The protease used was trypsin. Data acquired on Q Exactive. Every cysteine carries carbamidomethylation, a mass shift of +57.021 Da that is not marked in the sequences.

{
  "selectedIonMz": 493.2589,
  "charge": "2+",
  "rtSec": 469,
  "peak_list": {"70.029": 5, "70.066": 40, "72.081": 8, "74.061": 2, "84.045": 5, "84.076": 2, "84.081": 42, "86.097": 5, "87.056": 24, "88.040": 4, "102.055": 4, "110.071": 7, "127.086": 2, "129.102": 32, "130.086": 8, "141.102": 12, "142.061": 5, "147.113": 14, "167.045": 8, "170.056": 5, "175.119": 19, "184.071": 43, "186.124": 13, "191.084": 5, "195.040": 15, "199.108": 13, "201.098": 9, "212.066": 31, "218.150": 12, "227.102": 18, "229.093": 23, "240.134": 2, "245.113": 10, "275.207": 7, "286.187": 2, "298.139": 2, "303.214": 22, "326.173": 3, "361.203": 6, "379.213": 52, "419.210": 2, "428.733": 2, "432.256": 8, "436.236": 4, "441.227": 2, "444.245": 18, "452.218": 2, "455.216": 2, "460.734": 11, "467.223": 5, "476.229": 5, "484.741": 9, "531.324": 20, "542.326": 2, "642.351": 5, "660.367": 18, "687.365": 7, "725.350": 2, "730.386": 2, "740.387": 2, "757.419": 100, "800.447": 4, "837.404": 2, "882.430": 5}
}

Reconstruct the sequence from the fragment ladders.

With m/z 493.2589 and charge 2+, the precursor has a neutral mass of 984.503 Da.

y series, reading in from the C-terminus, initial value water plus a proton (19.018):
y1 175.119: +156.101 = R
y2 303.214: +128.095 = K
y3 432.256: +129.042 = E
y4 531.324: +99.068 = V
y5 660.367: +129.043 = E
y6 757.419: +97.052 = P
Last y ion to whole peptide (MH+): 228.09 = a mass that would fit D + L/I, or E + V, or M + P, or N + N

Combined: (228.09 Da)PEVEKR. These steps give only the mass of each gap.

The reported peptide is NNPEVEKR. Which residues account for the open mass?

NN weighs 228.086, for the gap of 228.09.
Calculated mass 984.499 Da; observed 984.503 Da.

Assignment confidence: high
Peak identities:
175.119	y1
303.214	y2
432.256	y3
531.324	y4
660.367	y5
757.419	y6
379.213	y6^2
436.236	y7^2
229.093	b2
286.187	y2-NH3
642.351	y5-H2O
740.387	y6-NH3
212.066	b2-NH3
87.056	a1
201.098	a2
484.741	parent-NH3^2
199.108	PE-CO internal
227.102	PE internal
326.173	PEV internal
455.216	PEVE internal
70.066	imm. P
72.081	imm. V
84.045	imm. E-H2O
84.081	imm. K-NH3
102.055	imm. E